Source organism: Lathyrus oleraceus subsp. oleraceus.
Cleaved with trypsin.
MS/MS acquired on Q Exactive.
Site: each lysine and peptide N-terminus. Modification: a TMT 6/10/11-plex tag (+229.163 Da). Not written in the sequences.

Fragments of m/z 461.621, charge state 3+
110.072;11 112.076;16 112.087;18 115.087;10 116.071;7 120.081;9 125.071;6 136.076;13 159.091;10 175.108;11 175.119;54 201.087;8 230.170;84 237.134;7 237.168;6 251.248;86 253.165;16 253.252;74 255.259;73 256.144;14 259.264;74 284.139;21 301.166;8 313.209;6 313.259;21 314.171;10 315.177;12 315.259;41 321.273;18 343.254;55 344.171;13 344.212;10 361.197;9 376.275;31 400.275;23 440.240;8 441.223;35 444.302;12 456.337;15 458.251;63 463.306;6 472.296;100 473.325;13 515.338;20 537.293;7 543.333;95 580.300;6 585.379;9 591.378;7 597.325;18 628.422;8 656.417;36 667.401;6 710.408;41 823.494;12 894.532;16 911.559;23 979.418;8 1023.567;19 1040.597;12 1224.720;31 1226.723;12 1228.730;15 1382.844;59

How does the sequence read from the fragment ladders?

The uncharged mass of the precursor at m/z 461.621 (3+) is 1381.841 Da.

y ladder as read from the C-terminus, with water plus a proton (19.018) as the base:
y1 175.119: +156.101 = R
y2 361.197: +186.078 = W
y3 458.251: +97.054 = P
y(n) 911.559: +453.308 = a gap, left open
y(n) 1040.597: +129.038 = E
From: last y ion; to: whole peptide (MH+); difference: 342.25 = L/I with the terminal +229.16

b series, reading in from the N-terminus, initial value a proton (1.007):
b1 343.254: +342.247 = L/I with the terminal +229.16
b2 472.296: +129.042 = E
b3 543.333: +71.037 = A
b4 656.417: +113.084 = L/I

b 656.417 plus y 458.251 differs from the neutral mass plus two protons by 269.19 = a mass that would fit L/I + R

Putting the steps together: LEAL[269.19 Da]PWR. This is not a full sequence. Any L could be I.

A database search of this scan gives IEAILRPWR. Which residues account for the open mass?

269.19 Da is LR, whose residues add up to 269.185.
Total: 1381.840 Da calculated, 1381.841 Da from the precursor.

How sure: 0.99
Fragment ions: 472.296 b2, 543.333 b3, 230.170 cleaved tag, 458.251 y3, 1382.844 precursor, 343.254 b1, 175.119 y1, 315.259 a1, 710.408 y5-NH3, 656.417 b4, 441.223 y3-NH3, 911.559 y7, 284.139 internal PW, 515.338 a3, 1023.567 y8-NH3, 112.087 immonium R-NH3, 597.325 y4-NH3, 894.532 y7-NH3, 256.144 internal PW-CO, 344.171 y2-NH3, 823.494 y6-NH3, 444.302 a2, 1040.597 y8, 159.091 immonium W, 314.171 internal EAI, 361.197 y2, 201.087 internal EA, 440.240 y3-H2O, 628.422 a4, 463.306 b6++